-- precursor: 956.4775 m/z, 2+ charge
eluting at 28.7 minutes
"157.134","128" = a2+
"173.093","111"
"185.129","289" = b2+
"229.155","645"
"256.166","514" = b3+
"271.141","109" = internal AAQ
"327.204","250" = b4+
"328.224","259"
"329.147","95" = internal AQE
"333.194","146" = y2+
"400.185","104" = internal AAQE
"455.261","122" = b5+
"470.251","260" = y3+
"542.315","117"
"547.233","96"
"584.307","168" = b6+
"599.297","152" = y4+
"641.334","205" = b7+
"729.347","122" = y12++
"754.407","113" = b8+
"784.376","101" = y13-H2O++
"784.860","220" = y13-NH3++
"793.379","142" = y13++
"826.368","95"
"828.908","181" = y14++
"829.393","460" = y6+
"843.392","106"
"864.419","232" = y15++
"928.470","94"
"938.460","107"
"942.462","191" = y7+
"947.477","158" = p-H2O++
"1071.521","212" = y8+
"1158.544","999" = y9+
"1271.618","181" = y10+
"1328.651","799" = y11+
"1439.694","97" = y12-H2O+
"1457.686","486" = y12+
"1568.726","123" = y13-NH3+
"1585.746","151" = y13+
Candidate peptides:
- ALAAQEGISELTEEHWK 0.99
PTMs: none
Calculated monoisotopic mass: 1910.9374 Da
Error: +1.6 ppm
Explained intensity: 82%
Bond coverage: 13 of 16
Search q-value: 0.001
Protein: tRNA 2-thiouridine synthesizing protein E (SAMN02745219_00880, A0A1M6DA88)
Residues: 32-48
Precursor neutral mass: 1910.940 Da

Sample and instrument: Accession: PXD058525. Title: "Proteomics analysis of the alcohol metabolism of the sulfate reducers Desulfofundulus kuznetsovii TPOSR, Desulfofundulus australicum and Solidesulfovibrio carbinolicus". Sample conditions: organism: Desulfofundulus kuznetsovii; strain: TPOSR; material: cells; genotype: wild type; treatment: electron donor: butanol; dose: 5 mM; medium: sulfate basal medium with cobalt and vitamin B12; time: mid-exponential phase; setting: 55 °C. The digest was prepared with trypsin. How were the spectra acquired? On Orbitrap Exploris 480, using HCD.